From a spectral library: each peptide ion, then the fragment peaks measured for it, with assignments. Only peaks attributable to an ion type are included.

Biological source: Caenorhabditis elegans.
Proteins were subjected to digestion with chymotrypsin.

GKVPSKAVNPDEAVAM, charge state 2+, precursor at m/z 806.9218
<pre>
150.0584=214 <y1>
169.0972=217 <b2-NH3>
186.1238=999 <b2>
221.0957=236 <y2>
242.1503=149 <internal AVA>
257.1978=75 <a3>
267.1820=526 <b3-H2O>
285.1926=699 <b3>
313.1873=236 <internal PSK>
316.1142=98 <internal DEA>
342.1299=226 <internal PDE>
371.1931=144 <internal EAVA>
384.2249=105 <internal PSKA>
413.1672=324 <internal PDEA>
426.1989=657 <internal VNPD>
456.1740=83 <internal NPDE>
483.2933=168 <internal PSKAV>
597.3365=315 <internal PSKAVN>
668.4113=76 <b7>
767.4755=121 <b8>
881.5207=281 <b9>
1093.6016=103 <b11>
1222.6442=197 <b12>
1293.6805=314 <b13>
</pre>
Certainty: confident, 99%

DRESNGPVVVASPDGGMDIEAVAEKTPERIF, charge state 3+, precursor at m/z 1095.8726
<pre>
573.1997=568 <internal PDGGMD>
659.2786=346 <b6>
661.3694=816 <y5>
762.4208=450 <y6>
827.4015=306 <a8>
855.3961=597 <b8>
890.5099=537 <y7>
954.4643=860 <b9>
1025.5413=439 <a10>
1038.0042=253 <y19++>
1053.5334=817 <b10>
1090.5878=896 <y9>
1124.5725=651 <b11>
1189.6592=558 <y10>
1193.5863=249 <b12-H2O>
1211.6041=999 <b12>
1260.7010=491 <y11>
1389.7380=684 <y12>
1423.6855=282 <b14>
</pre>
Certainty: confident, 99%

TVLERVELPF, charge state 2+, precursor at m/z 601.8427
<pre>
120.0807=89 <F immonium>
166.0861=50 <y1>
173.1279=530 <a2>
183.1490=39 <internal LP-CO>
201.1230=180 <b2>
211.1448=26 <internal LP>
215.1390=26 <internal LE-CO>
229.1180=44 <internal VE>
243.1341=24 <internal LE>
263.1389=967 <y2>
376.2229=47 <y3>
599.3514=88 <b5>
799.4682=196 <a7>
827.4628=999 <b7>
889.4775=75 <y7>
912.5504=269 <a8>
940.5465=598 <b8>
1002.5608=576 <y8>
</pre>
Certainty: confident, 99%